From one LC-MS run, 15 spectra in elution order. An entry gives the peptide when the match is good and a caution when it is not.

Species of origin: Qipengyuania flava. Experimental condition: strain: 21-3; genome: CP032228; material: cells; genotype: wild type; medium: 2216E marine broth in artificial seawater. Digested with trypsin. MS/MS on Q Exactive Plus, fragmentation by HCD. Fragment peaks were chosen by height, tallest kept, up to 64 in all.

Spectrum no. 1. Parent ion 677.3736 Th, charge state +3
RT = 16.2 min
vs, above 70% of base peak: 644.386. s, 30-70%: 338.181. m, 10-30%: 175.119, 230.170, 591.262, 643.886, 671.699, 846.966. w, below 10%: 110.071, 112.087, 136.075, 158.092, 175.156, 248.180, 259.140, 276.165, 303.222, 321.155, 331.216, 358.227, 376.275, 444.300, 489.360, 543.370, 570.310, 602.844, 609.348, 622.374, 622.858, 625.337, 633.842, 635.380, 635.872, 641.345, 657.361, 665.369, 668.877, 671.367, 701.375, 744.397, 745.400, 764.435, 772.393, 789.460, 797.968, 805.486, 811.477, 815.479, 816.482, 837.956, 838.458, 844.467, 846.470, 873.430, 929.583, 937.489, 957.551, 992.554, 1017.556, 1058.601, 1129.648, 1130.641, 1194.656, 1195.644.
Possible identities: no confident match
Observed mass: 2029.099 Da

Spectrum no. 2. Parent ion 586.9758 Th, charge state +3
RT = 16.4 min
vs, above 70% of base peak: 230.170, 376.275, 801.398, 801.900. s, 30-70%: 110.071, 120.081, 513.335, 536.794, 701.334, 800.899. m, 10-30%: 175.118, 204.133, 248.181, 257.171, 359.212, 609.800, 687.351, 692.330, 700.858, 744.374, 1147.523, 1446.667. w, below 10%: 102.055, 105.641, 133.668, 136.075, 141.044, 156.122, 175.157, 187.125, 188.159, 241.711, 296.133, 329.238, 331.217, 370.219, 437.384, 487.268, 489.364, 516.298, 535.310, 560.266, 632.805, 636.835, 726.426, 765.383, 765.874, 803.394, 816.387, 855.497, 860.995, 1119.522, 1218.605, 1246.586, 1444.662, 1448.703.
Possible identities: no reliable match
Observed mass: 1757.906 Da

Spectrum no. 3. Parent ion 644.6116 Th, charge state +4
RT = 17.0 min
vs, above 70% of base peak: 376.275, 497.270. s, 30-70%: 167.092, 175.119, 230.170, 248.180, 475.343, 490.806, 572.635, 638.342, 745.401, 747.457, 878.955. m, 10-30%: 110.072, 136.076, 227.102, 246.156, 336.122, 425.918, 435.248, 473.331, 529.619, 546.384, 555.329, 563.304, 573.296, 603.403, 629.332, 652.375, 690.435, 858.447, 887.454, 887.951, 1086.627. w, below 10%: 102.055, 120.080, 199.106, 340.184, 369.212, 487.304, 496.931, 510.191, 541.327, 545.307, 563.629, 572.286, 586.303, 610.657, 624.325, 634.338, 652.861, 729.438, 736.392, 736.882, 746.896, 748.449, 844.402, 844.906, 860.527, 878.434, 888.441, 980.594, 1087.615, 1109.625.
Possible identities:
#1 [+229.1629]-RVPIVADEH[+57.0215]ADPELGSGAVK[+229.1629] (more likely than not, 75%)
Observed mass: 2574.417 Da
Fragment ions: 102.055 -> imm. E | 110.072 -> imm. H | 199.106 -> internal PE-28 | 227.102 -> internal PE | 230.170 -> tag ion | 340.184 -> internal PEL | 376.275 -> y1 | 435.248 -> b9^3+ | 475.343 -> y2 | 490.806 -> b7^2+ | 497.270 -> b11^3+ | 510.191 -> internal ADEH[+57.0215] | 529.619 -> b12^3+ | 546.384 -> y3 | 555.329 -> b8^2+ | 572.635 -> b13^3+ | 603.403 -> y4 | 629.332 -> b15^3+ | 652.375 -> b9^2+ | 690.435 -> y5 | 729.438 -> y6-18 | 736.392 -> b11-18^2+ | 736.882 -> b11-17^2+ | 745.401 -> b11^2+ | 747.457 -> y6 | 858.447 -> b13^2+ | 860.527 -> y7 | 980.594 -> b7 | 1086.627 -> y9

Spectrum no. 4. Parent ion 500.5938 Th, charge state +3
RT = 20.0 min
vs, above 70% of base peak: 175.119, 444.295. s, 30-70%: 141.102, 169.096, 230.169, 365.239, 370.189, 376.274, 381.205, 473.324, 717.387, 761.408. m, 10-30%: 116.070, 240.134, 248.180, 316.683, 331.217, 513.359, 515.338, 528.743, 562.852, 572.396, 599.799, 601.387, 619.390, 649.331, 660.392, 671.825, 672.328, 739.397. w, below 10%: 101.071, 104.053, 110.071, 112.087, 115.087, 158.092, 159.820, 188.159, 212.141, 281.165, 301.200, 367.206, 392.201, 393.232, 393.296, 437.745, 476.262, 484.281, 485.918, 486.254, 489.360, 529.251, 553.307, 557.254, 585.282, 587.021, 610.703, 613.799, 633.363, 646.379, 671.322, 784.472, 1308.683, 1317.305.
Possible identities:
#1 [+229.1629]-TIAMDGTDGLVR with a sodium ion in place of a proton (+21.982 Da); the site is not settled (highly likely, 90%)
From protein: ATP synthase subunit beta (atpD, A0A3T1CKB5)
Protein positions: 62-73
Observed mass: 1498.760 Da
Fragment ions: 104.053 -> imm. M | 112.087 -> imm. R-17 | 158.092 -> y1-17 | 175.119 -> y1 | 230.169 -> tag ion | 331.217 -> b1 | 370.189 -> y7^2+ | 515.338 -> b3 | 528.743 -> y10^2+ | 585.282 -> y11^2+ | 646.379 -> b4 | 761.408 -> b5

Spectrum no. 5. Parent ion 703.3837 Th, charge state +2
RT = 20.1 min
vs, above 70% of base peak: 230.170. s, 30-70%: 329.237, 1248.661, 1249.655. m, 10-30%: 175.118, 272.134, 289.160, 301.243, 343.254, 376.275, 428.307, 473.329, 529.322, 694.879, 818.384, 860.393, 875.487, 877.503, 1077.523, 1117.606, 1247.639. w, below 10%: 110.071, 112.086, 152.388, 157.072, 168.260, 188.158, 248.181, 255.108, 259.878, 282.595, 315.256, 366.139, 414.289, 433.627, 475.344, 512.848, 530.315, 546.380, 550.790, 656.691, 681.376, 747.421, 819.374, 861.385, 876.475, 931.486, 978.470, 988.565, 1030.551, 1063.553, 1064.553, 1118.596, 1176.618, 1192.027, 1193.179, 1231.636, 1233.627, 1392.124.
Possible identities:
#1 [+229.1629]-VVTW[+31.9898]QLENR (highly likely, 90%)
Intensity explained: 49%
Cleavages seen: 7 of 8
From protein: Large ribosomal subunit protein uL4 (rplD, A0A222ETN7)
Protein positions: 35-43
Observed mass: 1404.753 Da
Fragment ions: 112.086 -> imm. R-17 | 175.118 -> y1 | 230.170 -> tag ion | 272.134 -> y2-17 | 289.160 -> y2 | 301.243 -> a1 | 329.237 -> b1 | 428.307 -> b2 | 694.879 -> precursor-17^2+ | 747.421 -> b4 | 860.393 -> y6-17 | 875.487 -> b5 | 978.470 -> y7 | 988.565 -> b6 | 1077.523 -> y8 | 1117.606 -> b7 | 1231.636 -> b8

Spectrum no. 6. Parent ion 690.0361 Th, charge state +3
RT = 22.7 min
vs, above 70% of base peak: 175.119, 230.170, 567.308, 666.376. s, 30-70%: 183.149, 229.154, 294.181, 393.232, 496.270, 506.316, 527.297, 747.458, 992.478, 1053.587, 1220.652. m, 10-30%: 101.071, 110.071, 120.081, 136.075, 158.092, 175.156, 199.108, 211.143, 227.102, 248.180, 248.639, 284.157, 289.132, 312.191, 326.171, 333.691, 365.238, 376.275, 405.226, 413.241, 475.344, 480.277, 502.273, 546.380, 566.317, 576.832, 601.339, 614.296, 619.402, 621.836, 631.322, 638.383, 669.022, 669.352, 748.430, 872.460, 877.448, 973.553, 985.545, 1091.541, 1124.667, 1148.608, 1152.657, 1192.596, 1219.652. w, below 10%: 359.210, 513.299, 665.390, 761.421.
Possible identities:
#1 [+229.1629]-Q[+0.9840]HAVPLTVDEFVQAQR (almost certain, 99%)
Intensity explained: 44%
Cleavages seen: 11 of 15
From protein: Multidrug transporter (D0Y83_12385, A0A3T1CJI1)
Protein positions: 41-56
Observed mass: 2067.086 Da
Fragment ions: 101.071 -> imm. Q | 110.071 -> imm. H | 120.081 -> imm. F | 158.092 -> y1-17 | 175.119 -> y1 | 230.170 -> tag ion | 248.639 -> b2^2+ | 284.157 -> b3^2+ | 294.181 -> internal PLT-18 | 312.191 -> internal PLT | 333.691 -> b4^2+ | 359.210 -> b1 | 405.226 -> internal HAVP | 480.277 -> b7-18^2+ | 496.270 -> b2 | 502.273 -> y4 | 567.308 -> b3 | 601.339 -> y5 | 638.383 -> a4 | 666.376 -> b4 | 877.448 -> y7 | 992.478 -> y8 | 1091.541 -> y9 | 1192.596 -> y10

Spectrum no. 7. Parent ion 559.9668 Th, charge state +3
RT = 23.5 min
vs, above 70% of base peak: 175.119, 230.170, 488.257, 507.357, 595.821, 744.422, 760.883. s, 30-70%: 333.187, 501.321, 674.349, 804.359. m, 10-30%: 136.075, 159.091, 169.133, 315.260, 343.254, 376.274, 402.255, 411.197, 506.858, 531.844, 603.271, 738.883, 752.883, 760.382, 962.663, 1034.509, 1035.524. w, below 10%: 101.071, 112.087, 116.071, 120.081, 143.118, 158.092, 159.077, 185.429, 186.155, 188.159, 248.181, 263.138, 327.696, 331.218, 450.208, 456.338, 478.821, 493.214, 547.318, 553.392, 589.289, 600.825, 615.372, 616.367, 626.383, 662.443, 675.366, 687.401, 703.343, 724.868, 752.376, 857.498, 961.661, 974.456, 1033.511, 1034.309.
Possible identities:
#1 [+229.1629]-TAVWGIPVDGGAQR with a sodium ion in place of a proton (+21.982 Da) (unlocalised) (highly likely, 90%)
Observed mass: 1676.879 Da
Fragment ions: 101.071 -> imm. Q | 112.087 -> imm. R-17 | 158.092 -> y1-17 | 159.091 -> imm. W | 175.119 -> y1 | 230.170 -> tag ion | 331.218 -> b1 | 402.255 -> b2 | 411.197 -> y8^2+ | 488.257 -> y5 | 501.321 -> b3 | 589.289 -> y11^2+ | 687.401 -> b4 | 744.422 -> b5 | 804.359 -> y8-17

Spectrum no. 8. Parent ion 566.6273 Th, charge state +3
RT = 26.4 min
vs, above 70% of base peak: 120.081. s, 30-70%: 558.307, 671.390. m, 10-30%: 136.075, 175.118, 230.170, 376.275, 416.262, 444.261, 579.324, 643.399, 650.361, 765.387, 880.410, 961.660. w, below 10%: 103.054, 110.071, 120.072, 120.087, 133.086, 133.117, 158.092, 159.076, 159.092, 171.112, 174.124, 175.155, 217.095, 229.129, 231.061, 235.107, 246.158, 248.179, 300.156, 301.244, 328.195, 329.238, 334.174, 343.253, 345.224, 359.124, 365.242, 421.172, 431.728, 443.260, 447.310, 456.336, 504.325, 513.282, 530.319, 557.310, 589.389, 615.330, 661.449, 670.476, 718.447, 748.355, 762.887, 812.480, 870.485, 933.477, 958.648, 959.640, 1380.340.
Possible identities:
#1 [+229.1629]-VDNLFDN[+0.9840]AYAVAR (highly likely, 90%)
Intensity explained: 81%
Cleavages seen: 12 of 12
From protein: TonB-dependent receptor (D0Y83_08845, A0A222EW14)
Protein positions: 711-723
Observed mass: 1696.860 Da
Fragment ions: 120.081 -> imm. F | 136.075 -> imm. Y | 158.092 -> y1-17 | 171.112 -> internal AV | 175.118 -> y1 | 229.129 -> y2-17 | 230.170 -> tag ion | 231.061 -> internal DN[+0.9840] | 235.107 -> internal AY | 246.158 -> y2 | 301.244 -> a1 | 328.195 -> y3-17 | 329.238 -> b1 | 334.174 -> internal YAV | 345.224 -> y3 | 416.262 -> y4 | 421.172 -> internal N[+0.9840]AYA | 444.261 -> b2 | 558.307 -> b3 | 579.324 -> y5 | 643.399 -> a4 | 650.361 -> y6 | 671.390 -> b4 | 748.355 -> y7-17 | 765.387 -> y7 | 880.410 -> y8 | 933.477 -> b6

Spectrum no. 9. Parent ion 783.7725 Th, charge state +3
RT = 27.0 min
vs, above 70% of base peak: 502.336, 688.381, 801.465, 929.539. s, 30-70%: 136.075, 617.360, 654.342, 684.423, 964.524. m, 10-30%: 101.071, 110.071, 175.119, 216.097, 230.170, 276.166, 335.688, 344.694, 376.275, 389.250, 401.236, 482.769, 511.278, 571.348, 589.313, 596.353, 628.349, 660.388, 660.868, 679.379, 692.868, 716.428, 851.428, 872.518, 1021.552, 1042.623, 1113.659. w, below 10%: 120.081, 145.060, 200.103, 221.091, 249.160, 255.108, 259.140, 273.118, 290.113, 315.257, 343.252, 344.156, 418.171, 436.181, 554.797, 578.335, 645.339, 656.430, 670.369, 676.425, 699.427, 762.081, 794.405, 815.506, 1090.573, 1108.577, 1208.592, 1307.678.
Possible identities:
#1 [+229.1629]-GSQSVLYGSQAIGGVVN[+0.9840]LITR (almost certain, 99%)
Intensity explained: 65%
Cleavages seen: 16 of 20
From protein: TonB-dependent receptor (D0Y83_00290, A0A5P6N7C1)
Protein positions: 144-164
Observed mass: 2348.296 Da
Fragment ions: 101.071 -> imm. Q | 136.075 -> imm. Y | 145.060 -> internal GS | 175.119 -> y1 | 200.103 -> internal QA | 216.097 -> internal SQ | 221.091 -> internal YG | 230.170 -> tag ion | 255.108 -> internal GSQ-18 | 259.140 -> y2-17 | 273.118 -> internal GSQ | 276.166 -> y2 | 344.156 -> internal GSQA | 389.250 -> y3 | 436.181 -> internal YGSQ | 502.336 -> y4 | 589.313 -> b4 | 617.360 -> y5 | 660.388 -> a5 | 670.369 -> b5-18 | 688.381 -> b5 | 716.428 -> y6 | 801.465 -> b6 | 872.518 -> y8 | 929.539 -> y9 | 964.524 -> b7 | 1021.552 -> b8 | 1042.623 -> y10 | 1090.573 -> b9-18 | 1108.577 -> b9 | 1113.659 -> y11 | 1307.678 -> b11

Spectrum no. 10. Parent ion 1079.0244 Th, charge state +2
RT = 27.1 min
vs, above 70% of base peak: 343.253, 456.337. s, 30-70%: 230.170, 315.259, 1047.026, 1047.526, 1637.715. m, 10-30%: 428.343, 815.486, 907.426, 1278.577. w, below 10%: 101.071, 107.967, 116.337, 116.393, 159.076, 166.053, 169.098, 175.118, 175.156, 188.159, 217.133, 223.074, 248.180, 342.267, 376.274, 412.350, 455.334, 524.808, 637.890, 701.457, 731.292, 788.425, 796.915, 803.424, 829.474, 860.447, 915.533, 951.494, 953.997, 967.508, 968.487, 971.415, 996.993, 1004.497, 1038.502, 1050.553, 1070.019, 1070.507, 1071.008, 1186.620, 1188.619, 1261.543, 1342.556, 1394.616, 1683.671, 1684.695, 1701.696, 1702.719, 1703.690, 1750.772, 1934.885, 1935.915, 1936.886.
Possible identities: no confident match
Observed mass: 2156.034 Da

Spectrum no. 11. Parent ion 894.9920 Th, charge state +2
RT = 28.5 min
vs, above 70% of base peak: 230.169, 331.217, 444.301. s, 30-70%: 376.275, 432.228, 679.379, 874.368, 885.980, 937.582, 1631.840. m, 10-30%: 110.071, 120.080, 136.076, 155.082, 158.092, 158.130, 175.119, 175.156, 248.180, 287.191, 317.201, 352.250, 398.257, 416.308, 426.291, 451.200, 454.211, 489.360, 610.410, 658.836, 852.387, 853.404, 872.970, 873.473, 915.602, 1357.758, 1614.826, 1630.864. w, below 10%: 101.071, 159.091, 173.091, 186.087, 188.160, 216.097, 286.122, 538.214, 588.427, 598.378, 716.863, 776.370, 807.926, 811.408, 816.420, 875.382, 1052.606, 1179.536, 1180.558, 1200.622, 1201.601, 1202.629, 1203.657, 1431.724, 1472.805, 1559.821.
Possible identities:
#1 [+229.1629]-SDTGFDVVEVLK[+229.1629] and a sodium ion in place of a proton (+21.982 Da), position not fixed by the fragments (highly likely, 90%)
From protein: 3-hydroxyacyl-[acyl-carrier-protein] dehydratase FabZ (fabZ, A0A3T1CHS4)
Protein positions: 3-14
Observed mass: 1787.969 Da
Fragment ions: 120.080 -> imm. F | 230.169 -> tag ion | 317.201 -> b1 | 376.275 -> y1 | 432.228 -> b2 | 489.360 -> y2 | 588.427 -> y3 | 679.379 -> y10^2+ | 852.387 -> b6 | 885.980 -> precursor-18^2+ | 937.582 -> y6 | 1052.606 -> y7 | 1357.758 -> y10 | 1472.805 -> y11

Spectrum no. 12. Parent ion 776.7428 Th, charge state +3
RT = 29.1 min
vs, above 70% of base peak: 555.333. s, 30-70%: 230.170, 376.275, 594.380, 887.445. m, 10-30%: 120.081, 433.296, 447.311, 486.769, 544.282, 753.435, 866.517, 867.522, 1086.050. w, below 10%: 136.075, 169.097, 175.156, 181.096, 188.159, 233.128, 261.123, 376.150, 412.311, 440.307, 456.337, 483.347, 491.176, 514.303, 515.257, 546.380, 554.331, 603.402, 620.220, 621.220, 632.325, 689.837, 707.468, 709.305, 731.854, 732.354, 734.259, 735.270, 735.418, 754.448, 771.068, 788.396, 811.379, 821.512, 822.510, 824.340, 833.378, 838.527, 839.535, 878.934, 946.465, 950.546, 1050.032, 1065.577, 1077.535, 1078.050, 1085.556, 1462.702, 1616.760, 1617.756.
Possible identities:
#1 [+229.1629]-PIDPTLPYDDENIFAK[+229.1629] with a sodium ion in place of a proton (+21.982 Da); the site is not settled (highly likely, 90%)
From protein: Histidine triad nucleotide-binding protein (D0Y83_00420, A0A3T1CE03)
Protein positions: 2-17
Observed mass: 2327.207 Da
Fragment ions: 120.081 -> imm. F | 136.075 -> imm. Y | 230.170 -> tag ion | 233.128 -> internal PY-28 | 261.123 -> internal PY | 376.150 -> internal PYD | 376.275 -> y1 | 412.311 -> a2 | 440.307 -> b2 | 447.311 -> y2 | 486.769 -> y6^2+ | 491.176 -> internal PYDD | 544.282 -> y7^2+ | 555.333 -> b3 | 594.380 -> y3 | 707.468 -> y4 | 731.854 -> y10^2+ | 732.354 -> y10^2+ isotope | 735.418 -> b5-18 | 753.435 -> b5 | 771.068 -> precursor-17^3+ | 788.396 -> y11^2+ | 821.512 -> y5 | 822.510 -> y5 isotope | 838.527 -> a6 | 866.517 -> b6 | 878.934 -> y13-17^2+ | 887.445 -> y13^2+ | 1462.702 -> y10

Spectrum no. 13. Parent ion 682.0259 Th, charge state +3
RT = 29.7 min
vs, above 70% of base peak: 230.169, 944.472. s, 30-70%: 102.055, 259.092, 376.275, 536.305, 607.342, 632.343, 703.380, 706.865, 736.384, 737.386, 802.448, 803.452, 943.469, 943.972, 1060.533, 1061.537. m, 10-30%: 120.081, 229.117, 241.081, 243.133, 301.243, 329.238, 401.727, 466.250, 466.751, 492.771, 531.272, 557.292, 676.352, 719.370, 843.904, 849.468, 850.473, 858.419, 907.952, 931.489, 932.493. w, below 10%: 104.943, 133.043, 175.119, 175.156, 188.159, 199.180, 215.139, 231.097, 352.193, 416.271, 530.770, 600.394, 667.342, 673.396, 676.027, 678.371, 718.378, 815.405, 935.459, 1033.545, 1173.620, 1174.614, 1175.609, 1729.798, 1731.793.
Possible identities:
#1 [+229.1629]-VSTDAVEELLEAC[+57.0215]K[+229.1629] + a sodium ion in place of a proton (+21.982 Da) (site open) (highly likely, 90%)
From protein: Malate dehydrogenase (mdh, A0A222ETL9)
Protein positions: 300-313
Observed mass: 2043.056 Da
Fragment ions: 102.055 -> imm. E | 133.043 -> imm. C(cam) | 230.169 -> tag ion | 301.243 -> a1 | 329.238 -> b1 | 376.275 -> y1 | 416.271 -> b2 | 492.771 -> y6^2+ | 536.305 -> y2 | 557.292 -> y7^2+ | 607.342 -> y3 | 632.343 -> b4 | 676.027 -> precursor-18^3+ | 676.352 -> precursor-17^3+ | 703.380 -> b5 | 706.865 -> y10^2+ | 802.448 -> b6 | 803.452 -> b6 isotope | 858.419 -> y13^2+ | 931.489 -> b7 | 932.493 -> b7 isotope | 1060.533 -> b8 | 1061.537 -> b8 isotope | 1173.620 -> b9 | 1174.614 -> b9 isotope | 1175.609 -> b9 2nd isotope

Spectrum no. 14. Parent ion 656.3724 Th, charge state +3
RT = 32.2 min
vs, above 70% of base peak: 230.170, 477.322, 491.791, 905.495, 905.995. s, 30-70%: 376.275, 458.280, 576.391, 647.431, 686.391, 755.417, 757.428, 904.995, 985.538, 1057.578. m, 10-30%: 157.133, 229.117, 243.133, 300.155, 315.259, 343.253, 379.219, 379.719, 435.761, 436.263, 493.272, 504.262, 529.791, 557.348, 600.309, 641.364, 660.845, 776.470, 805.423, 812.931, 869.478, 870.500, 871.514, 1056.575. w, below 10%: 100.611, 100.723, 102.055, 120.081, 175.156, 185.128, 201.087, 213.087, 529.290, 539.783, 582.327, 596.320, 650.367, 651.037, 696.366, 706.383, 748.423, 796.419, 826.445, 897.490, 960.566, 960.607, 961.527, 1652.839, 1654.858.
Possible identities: no peptide assigned
Observed mass: 1966.095 Da

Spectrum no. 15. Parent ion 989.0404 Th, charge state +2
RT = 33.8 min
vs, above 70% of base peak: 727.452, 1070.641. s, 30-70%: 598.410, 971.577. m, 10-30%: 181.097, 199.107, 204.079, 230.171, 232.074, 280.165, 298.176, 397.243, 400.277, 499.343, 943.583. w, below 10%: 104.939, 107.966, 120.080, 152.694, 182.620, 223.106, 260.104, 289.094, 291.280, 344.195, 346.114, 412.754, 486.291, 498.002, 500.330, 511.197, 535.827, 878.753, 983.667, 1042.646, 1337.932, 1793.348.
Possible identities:
#1 [+229.1629]-GLVVEPFVPTVVC[+57.0215]AGGF (almost certain, 99%)
Intensity explained: 84%
Cleavages seen: 8 of 16
Observed mass: 1976.066 Da
Fragment ions: 120.080 -> imm. F | 181.097 -> internal PT-18 | 199.107 -> internal PT | 204.079 -> internal C[+57.0215]A-28 | 223.106 -> y2 | 230.171 -> tag ion | 232.074 -> internal C[+57.0215]A | 260.104 -> internal VC[+57.0215] | 280.165 -> internal VPT-18 | 289.094 -> internal C[+57.0215]AG | 298.176 -> internal VPT | 344.195 -> internal PFV | 397.243 -> internal VPTV | 400.277 -> b2 | 499.343 -> b3 | 511.197 -> y5 | 598.410 -> b4 | 727.452 -> b5 | 943.583 -> a7 | 971.577 -> b7 | 1042.646 -> a8 | 1070.641 -> b8